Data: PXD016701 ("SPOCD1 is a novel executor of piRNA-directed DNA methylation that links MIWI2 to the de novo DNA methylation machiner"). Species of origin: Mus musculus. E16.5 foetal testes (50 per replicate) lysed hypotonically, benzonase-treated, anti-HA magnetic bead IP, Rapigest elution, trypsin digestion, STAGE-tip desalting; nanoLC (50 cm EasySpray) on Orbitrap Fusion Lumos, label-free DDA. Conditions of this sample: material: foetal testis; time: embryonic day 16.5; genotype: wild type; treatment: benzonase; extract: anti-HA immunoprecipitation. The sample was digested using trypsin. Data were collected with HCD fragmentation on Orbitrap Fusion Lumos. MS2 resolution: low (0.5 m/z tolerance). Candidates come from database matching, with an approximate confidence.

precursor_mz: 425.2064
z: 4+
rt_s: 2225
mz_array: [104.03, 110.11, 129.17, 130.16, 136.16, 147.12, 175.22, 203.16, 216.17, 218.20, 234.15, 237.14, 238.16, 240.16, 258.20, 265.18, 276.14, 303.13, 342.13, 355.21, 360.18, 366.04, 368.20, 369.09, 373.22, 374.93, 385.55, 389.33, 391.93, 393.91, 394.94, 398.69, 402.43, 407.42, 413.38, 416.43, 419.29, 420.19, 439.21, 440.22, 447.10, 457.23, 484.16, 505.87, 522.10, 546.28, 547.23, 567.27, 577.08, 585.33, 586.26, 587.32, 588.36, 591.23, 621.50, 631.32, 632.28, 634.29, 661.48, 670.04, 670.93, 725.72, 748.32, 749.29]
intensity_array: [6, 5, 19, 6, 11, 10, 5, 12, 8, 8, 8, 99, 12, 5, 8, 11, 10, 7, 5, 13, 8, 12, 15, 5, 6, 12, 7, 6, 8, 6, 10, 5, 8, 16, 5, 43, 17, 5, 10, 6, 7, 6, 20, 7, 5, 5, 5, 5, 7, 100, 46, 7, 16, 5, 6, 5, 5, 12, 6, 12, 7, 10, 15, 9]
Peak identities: y(1) +K 147.12, y(2) +R 303.13, y(4) +QD 546.28, y(8)(2+) 505.87, y(9)(2+) +C[Carbamidomethyl] 585.33, y(10)(2+) +A 621.50, y(11)(2+) +P 670.04, b(4) 360.18, b(5) +P 457.23, y(1)-H2O 129.17, b(4)-H2O 342.13, b(5)-H2O 439.21, Imm-H 110.11
First choice: SGSQPAC[Carbamidomethyl]LDHVQDRK, 99%
PTMs: carbamidomethylation on C7 | Formula: C68H112N24O25S | Precursor error: +0.8 ppm | Intensity explained: 25% | Order taken from the database: S1-Q4, L8-V11, Q12-D13